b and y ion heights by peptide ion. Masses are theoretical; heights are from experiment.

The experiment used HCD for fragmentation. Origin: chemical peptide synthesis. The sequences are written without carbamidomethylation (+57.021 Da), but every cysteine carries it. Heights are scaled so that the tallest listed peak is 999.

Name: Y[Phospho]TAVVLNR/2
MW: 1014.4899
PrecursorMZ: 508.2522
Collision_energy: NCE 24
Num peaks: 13
175.12 40 y(1)
289.16 140 y(2)
345.08 180 b(2)
386.74 20 y(7) 2+
402.25 490 y(3)
416.12 310 b(3)
501.31 999 y(4)
515.19 250 b(4)
600.38 470 y(5)
614.26 90 b(5)
671.42 629 y(6)
727.34 20 b(6)
772.47 50 y(7)

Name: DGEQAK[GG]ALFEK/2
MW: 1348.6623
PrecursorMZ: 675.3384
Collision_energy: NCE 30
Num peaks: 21
147.11 410 y(1)
173.06 220 b(2)
276.16 370 y(2)
302.10 420 b(3)
423.22 719 y(3)
430.16 210 b(4)
501.19 220 b(5)
524.79 100 y(8) 2+
536.31 370 y(4)
589.31 80 y(9) 2+
607.34 829 y(5)
617.82 170 y(10) 2+
743.33 130 b(6)
814.37 90 b(7)
849.48 709 y(6)
920.52 999 y(7)
927.45 140 b(8)
1048.58 320 y(8)
1074.52 90 b(9)
1177.62 30 y(9)
1203.56 40 b(10)

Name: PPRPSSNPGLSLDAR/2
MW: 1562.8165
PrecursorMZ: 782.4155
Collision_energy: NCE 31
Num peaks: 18
175.12 90 y(1)
246.16 999 y(2)
351.21 100 b(3)
361.18 10 y(3)
445.73 10 b(9) 2+
545.79 20 b(11) 2+
659.84 40 b(13) 2+
685.36 190 y(13) 2+
695.36 10 b(14) 2+
733.89 60 y(14) 2+
736.37 60 b(7)
828.46 50 y(8)
890.45 10 b(9)
1003.53 20 b(10)
1203.65 10 b(12)
1213.62 170 y(12)
1318.68 619 b(13)
1389.71 30 b(14)

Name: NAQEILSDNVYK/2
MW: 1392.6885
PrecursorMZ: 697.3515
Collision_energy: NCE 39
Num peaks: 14
147.11 360 y(1)
186.09 529 b(2)
310.18 999 y(2)
314.15 859 b(3)
409.24 210 y(3)
443.19 350 b(4)
523.29 420 y(4)
556.27 30 b(5)
638.31 220 y(5)
725.35 659 y(6)
838.43 559 y(7)
951.51 250 y(8)
1080.56 140 y(9)
1208.62 20 y(10)

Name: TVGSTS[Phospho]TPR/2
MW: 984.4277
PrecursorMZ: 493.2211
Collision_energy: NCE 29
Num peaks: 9
175.12 50 y(1)
201.12 589 b(2)
258.14 100 b(3)
272.17 100 y(2)
373.22 60 y(3)
393.16 20 y(7) 2+
442.70 30 y(8) 2+
728.30 50 y(6)
785.32 999 y(7)

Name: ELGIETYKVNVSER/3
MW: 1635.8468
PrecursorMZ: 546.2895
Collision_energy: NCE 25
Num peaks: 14
243.13 70 b(2)
300.16 60 b(3)
391.19 70 y(3)
416.24 70 y(7) 2+
490.26 40 y(4)
497.77 110 y(8) 2+
548.29 400 y(9) 2+
604.30 340 y(5)
612.81 999 y(10) 2+
669.36 60 y(11) 2+
697.87 689 y(12) 2+
703.37 80 y(6)
754.41 20 y(13) 2+
831.47 30 y(7)

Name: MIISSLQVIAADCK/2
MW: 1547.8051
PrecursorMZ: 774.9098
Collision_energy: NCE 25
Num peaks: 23
147.11 40 y(1)
245.13 999 b(2)
307.14 180 y(2)
358.22 280 b(3)
422.17 230 y(3)
445.25 130 b(4)
493.21 280 y(4)
532.28 80 b(5)
564.24 539 y(5)
645.36 70 b(6)
652.85 280 y(12) 2+
677.33 480 y(6)
773.42 90 b(7)
776.40 350 y(7)
872.49 170 b(8)
904.46 519 y(8)
985.58 60 b(9)
1017.54 310 y(9)
1056.61 40 b(10)
1104.57 380 y(10)
1127.65 20 b(11)
1191.60 929 y(11)
1304.69 559 y(12)

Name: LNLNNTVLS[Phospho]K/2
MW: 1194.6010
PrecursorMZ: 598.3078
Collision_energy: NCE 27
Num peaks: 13
147.11 100 y(1)
228.13 999 b(2)
314.11 160 y(2)
341.22 130 b(3)
427.20 50 y(3)
484.74 60 y(8) 2+
526.26 50 y(4)
541.77 50 y(9) 2+
627.31 80 y(5)
769.42 40 b(7)
855.40 280 y(7)
968.48 380 y(8)
1082.52 110 y(9)

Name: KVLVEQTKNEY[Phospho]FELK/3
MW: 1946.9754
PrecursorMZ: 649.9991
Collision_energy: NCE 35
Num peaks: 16
147.11 962 y(1)
228.17 111 b(2)
260.20 999 y(2)
389.24 74 y(3)
536.31 222 y(4)
569.37 74 b(5)
626.29 111 y(9) 2+
706.84 74 b(11) 2+
779.34 296 y(5)
804.37 481 y(12) 2+
860.91 555 y(13) 2+
908.38 296 y(6)
910.45 296 y(14) 2+
1022.42 888 y(7)
1150.52 333 y(8)
1251.57 259 y(9)

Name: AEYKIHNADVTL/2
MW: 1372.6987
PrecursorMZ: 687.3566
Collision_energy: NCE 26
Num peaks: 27
132.10 50 y(1)
201.09 220 b(2)
233.15 579 y(2)
332.22 40 y(3)
364.15 60 b(3)
428.72 30 b(7) 2+
464.24 70 b(8) 2+
492.25 40 b(4)
505.79 10 y(9) 2+
518.28 10 y(5)
521.75 999 b(9) 2+
571.29 659 b(10) 2+
587.32 200 y(10) 2+
605.33 110 b(5)
621.81 599 b(11) 2+
632.33 30 y(6)
651.84 10 y(11) 2+
742.39 160 b(6)
769.38 110 y(7)
856.43 70 b(7)
882.47 60 y(8)
927.47 100 b(8)
1010.56 50 y(9)
1042.50 290 b(9)
1141.56 440 b(10)
1173.63 60 y(10)
1242.61 30 b(11)